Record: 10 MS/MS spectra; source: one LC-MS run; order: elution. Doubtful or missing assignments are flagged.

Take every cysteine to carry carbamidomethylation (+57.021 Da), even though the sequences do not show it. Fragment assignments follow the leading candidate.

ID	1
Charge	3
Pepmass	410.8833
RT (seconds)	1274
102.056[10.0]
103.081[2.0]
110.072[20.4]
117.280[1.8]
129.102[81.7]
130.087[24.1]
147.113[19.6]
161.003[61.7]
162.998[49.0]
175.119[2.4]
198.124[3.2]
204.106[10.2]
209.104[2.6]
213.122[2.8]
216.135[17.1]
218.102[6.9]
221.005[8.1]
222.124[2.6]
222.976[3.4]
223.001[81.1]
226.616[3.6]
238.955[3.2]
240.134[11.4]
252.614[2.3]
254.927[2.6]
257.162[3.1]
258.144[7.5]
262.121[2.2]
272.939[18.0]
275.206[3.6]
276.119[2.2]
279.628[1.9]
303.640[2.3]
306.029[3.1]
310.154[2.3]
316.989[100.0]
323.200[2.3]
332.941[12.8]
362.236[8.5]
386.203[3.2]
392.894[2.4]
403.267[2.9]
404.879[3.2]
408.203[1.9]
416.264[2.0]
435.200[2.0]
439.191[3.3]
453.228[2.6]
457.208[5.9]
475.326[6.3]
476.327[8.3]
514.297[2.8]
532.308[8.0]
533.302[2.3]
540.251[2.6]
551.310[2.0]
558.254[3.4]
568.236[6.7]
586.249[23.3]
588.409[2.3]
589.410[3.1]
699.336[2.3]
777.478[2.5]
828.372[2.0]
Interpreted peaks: y1 at 147.113, y3 at 403.267, y4 at 532.308, y5^2 at 323.200, b3 at 457.208, b4 at 586.249, b5 at 699.336, b6 at 828.372, y1-18 at 129.102, y1-17 at 130.087, y2-18 at 257.162, y2-17 at 258.144, y4-18 at 514.297, b2-18 at 310.154, b3-18 at 439.191, b4-18 at 568.236, a4 at 558.254, precursor-18^3 at 404.879, immonium E at 102.056
Candidates, best first:
- (+42.01)-EREEIEKQK - 0.45

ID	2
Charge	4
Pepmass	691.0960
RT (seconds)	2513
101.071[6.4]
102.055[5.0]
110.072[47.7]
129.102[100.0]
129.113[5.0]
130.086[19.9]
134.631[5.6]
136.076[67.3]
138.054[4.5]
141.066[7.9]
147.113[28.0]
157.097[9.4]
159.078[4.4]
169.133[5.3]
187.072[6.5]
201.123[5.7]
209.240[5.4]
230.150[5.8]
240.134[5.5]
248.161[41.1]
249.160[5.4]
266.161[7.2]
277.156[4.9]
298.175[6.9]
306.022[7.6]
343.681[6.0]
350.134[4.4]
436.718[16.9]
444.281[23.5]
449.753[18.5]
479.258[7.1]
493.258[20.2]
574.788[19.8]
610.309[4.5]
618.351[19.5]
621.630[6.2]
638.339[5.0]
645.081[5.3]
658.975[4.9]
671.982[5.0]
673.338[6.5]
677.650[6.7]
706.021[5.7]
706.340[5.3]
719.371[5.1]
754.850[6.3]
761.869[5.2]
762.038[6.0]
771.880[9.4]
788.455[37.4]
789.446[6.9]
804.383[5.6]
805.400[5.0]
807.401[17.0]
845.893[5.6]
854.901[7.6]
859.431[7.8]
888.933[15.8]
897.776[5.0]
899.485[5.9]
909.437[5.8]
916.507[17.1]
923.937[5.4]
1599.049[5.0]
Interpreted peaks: none made
Candidates, best first: no peptide assigned

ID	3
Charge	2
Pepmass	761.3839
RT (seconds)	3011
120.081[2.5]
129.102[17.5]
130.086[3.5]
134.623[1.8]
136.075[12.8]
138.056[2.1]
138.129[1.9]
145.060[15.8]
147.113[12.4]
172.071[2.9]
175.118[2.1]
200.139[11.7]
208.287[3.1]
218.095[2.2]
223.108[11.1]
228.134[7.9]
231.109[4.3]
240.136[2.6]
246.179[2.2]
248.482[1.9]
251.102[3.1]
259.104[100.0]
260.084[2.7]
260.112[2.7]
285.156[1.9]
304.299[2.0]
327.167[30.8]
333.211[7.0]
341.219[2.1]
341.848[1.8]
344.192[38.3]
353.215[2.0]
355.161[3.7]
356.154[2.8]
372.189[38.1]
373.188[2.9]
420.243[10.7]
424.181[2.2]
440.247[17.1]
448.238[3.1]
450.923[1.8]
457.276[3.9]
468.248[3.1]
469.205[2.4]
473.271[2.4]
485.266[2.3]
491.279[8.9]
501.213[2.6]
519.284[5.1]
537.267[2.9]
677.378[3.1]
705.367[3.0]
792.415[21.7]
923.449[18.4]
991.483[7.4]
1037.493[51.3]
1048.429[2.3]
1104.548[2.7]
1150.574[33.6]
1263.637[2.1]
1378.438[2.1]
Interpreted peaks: y1 at 147.113, y2 at 246.179, y3 at 333.211, y4 at 420.243, y5 at 491.279, y7 at 677.378, y8 at 792.415, y9 at 923.449, y10 at 1037.493, y11 at 1150.574, y12 at 1263.637, b2 at 145.060, b3 at 259.104, b4 at 372.189, b5 at 485.266, y1-18 at 129.102, y1-17 at 130.086, y5-18 at 473.271, b4-17 at 355.161, b5-17 at 468.248, a3 at 231.109, a4 at 344.192, a5 at 457.276, internal GN at 172.071, internal NI-28 at 200.139, internal NI at 228.134, internal GNI at 285.156, internal NII at 341.219
Candidates, best first:
- SGNIINMS(+27.99)SVASSVK - 0.60
- SGNIINMSS(+27.99)VASSVK - 0.25
The fragments leave the site open.

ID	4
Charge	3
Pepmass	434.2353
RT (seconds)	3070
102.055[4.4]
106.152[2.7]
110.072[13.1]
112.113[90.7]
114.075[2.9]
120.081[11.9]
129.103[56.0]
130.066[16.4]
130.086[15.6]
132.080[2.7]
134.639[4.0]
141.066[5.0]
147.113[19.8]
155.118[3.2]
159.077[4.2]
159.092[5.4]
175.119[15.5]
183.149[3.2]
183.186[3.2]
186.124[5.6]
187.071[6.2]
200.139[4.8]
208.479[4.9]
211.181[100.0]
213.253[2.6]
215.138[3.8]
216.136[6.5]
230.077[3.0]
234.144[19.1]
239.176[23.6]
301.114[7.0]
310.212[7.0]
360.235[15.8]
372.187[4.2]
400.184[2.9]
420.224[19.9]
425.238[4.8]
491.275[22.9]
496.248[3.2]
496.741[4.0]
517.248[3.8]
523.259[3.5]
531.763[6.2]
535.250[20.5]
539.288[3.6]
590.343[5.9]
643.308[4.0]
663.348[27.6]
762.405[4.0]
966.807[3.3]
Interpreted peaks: y1 at 147.113, y2 at 234.144, y3 at 420.224, y4 at 535.250, y5 at 663.348, y6 at 762.405, y8^2 at 496.248, y9^2 at 531.763, b2 at 239.176, b3 at 310.212, b4 at 425.238, b5 at 539.288, y1-18 at 129.103, y1-17 at 130.086, y2-18 at 216.136, a2 at 211.181, internal AD-28 at 159.077, internal AD at 187.071, internal DN at 230.077, internal ADN at 301.114, internal ADNV at 400.184, immonium W at 159.092
Candidates, best first:
- (+26.02)-VIADNVKDWSK - 0.90
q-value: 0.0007
Residues whose order the peaks leave open: V1-I2

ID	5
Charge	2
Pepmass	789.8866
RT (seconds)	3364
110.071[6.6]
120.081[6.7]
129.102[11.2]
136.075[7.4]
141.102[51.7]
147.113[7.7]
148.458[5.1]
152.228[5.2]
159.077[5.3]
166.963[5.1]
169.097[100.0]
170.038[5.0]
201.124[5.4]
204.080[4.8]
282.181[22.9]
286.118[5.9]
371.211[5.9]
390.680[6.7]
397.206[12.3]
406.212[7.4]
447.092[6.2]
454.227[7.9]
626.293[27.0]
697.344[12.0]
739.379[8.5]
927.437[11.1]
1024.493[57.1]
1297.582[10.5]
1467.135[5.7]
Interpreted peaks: y1 at 147.113, y4 at 406.212, y6 at 626.293, y7 at 739.379, y9 at 927.437, y10 at 1024.493, y13 at 1297.582, b2 at 169.097, b3 at 282.181, b4 at 397.206, b5 at 454.227, y1-18 at 129.102, y2-17 at 201.124, a2 at 141.102, internal GT at 159.077, immonium Y at 136.075
Candidates, best first:
- (+26.02)-AALDGTPGMIGYGMAK - 0.90
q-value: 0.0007
Residues whose order the peaks leave open: A1-A2, G8-M9, G11-Y12, G13-A15

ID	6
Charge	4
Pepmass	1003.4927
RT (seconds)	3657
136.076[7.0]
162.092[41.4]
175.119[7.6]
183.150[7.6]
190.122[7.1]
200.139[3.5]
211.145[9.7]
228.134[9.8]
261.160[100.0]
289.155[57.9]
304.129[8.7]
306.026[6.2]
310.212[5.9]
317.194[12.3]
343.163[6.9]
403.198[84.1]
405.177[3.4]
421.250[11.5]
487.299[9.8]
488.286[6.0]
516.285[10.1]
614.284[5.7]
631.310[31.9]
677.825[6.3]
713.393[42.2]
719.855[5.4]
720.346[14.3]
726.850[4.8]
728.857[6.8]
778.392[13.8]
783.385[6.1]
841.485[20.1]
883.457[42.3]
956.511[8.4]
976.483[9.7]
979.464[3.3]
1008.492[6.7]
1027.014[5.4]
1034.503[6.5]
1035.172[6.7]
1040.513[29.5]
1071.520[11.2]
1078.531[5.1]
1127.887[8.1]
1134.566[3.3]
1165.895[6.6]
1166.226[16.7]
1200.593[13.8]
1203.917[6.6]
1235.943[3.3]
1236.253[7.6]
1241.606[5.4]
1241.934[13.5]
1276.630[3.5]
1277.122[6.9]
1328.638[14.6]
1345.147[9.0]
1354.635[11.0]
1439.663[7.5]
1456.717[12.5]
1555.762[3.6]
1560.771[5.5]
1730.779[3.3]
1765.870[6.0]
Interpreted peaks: y1 at 175.119, y3 at 317.194, y5 at 487.299, y7 at 713.393, y8 at 841.485, y8^2 at 421.250, y9 at 956.511, y11 at 1200.593, y12 at 1328.638, y13 at 1456.717, y13^2 at 728.857, y14 at 1555.762, y16^2 at 883.457, y18^2 at 976.483, y19^2 at 1027.014, y24^2 at 1276.630, y25^2 at 1345.147, y29^3 at 1040.513, y30^3 at 1078.531, y32^3 at 1165.895, y34^3 at 1241.606, b2 at 289.155, b3 at 403.198, b4 at 516.285, b5 at 631.310, y13-17 at 1439.663, y13-18^2 at 719.855, y13-17^2 at 720.346, b5-17 at 614.284, a2 at 261.160, a4 at 488.286, internal PL-28 at 183.150, internal NL-28 at 200.139, internal PL at 211.145, internal NL at 228.134, internal PLV at 310.212, internal NLD at 343.163, immonium Y at 136.076, y32^3 isotope at 1166.226, y34^3 isotope at 1241.934, y24^2 isotope at 1277.122
Candidates, best first:
- (+26.02)-VYNLDFNPPHVHGIDDVTGEPLVQQEDDKPEAVAAR - 0.90
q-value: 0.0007
Residues whose order the peaks leave open: V1-Y2, P8-V11, G13-V17, G19-E20, P21-L22, E26-D27, P30-E31, A32-V33

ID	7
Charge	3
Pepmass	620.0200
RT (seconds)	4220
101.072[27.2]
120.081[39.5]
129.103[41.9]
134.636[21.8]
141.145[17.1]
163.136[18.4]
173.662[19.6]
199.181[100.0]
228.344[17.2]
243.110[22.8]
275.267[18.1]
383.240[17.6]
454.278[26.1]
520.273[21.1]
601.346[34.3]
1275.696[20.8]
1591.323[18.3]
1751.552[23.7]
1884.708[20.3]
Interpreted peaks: y3 at 383.240, y4 at 454.278, y5 at 601.346, y11 at 1275.696, y1-18 at 129.103, a2 at 199.181, internal GGQ at 243.110, immonium Q at 101.072, immonium F at 120.081
Candidates, best first:
- LLGGQLGLEDFIFAHVK picked at isotope +1 - 0.45
- LLGGQIGLEDFIFAHVK picked at isotope +1 - 0.45
These differ only by I and L, which have the same mass.

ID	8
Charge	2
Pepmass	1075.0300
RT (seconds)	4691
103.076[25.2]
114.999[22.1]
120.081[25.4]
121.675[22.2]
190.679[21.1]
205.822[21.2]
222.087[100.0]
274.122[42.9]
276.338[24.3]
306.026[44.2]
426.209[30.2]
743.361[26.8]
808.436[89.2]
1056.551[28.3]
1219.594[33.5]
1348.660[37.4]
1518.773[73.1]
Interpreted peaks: y6 at 808.436, y8 at 1056.551, y10 at 1348.660, y12 at 1518.773, b2 at 274.122, immonium F at 120.081
Candidates, best first:
- ICWGLGIEYTFPPLYYR picked at isotope +1 - 0.90
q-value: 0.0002
Residues whose order the peaks leave open: I1-C2, W3-L5, G6-I7, E8-Y9, T10-F11, P12-R17

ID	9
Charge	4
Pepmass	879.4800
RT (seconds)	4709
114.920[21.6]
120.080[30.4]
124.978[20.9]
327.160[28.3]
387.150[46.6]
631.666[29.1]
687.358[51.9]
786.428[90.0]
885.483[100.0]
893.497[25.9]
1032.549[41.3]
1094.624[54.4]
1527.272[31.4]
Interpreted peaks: y7 at 687.358, y8 at 786.428, y9 at 885.483, y10 at 1032.549, b17^2 at 893.497, b4-18 at 327.160, internal PSSD at 387.150, immonium F at 120.080
Candidates, best first:
- VGTSFSIPVVSDVRELVPSSDPIVFVVGAFAHGK picked at isotope +2 - 0.60

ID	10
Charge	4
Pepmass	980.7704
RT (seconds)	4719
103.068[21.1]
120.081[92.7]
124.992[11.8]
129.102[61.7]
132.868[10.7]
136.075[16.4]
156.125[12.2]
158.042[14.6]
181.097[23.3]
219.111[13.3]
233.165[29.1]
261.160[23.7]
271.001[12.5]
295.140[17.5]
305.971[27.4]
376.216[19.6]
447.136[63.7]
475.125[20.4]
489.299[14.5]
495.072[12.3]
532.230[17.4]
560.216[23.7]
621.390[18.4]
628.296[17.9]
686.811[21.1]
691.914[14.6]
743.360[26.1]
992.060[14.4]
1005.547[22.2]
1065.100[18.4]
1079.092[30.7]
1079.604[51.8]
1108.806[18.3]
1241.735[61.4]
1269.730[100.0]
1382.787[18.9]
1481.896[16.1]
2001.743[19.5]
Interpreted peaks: y3 at 376.216, y4 at 489.299, y11 at 1269.730, y12^2 at 691.914, y13 at 1481.896, y18^2 at 1005.547, y19^2 at 1079.092, b4 at 447.136, b5 at 560.216, y1-18 at 129.102, b12-18^2 at 686.811, b13-18^2 at 743.360, internal FA at 219.111, internal LF-28 at 233.165, internal LF at 261.160, immonium F at 120.081, immonium Y at 136.075
Candidates, best first:
- DSEDIYNLKNPTLFIFAENDVVIPLKDVS(+27.99)LLTQK - 0.40

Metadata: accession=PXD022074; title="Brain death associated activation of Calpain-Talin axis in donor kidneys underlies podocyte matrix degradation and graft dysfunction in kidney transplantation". Sample origin: Homo sapiens. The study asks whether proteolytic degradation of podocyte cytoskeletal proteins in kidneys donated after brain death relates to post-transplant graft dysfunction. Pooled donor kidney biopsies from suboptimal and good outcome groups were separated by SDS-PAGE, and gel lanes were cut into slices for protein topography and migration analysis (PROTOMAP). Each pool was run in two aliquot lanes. Experimental condition: run type: fraction series; material: kidney cortex biopsy, pooled; fraction: gel slice 19. Proteolysis: trypsin. The spectra were recorded on Q Exactive HF.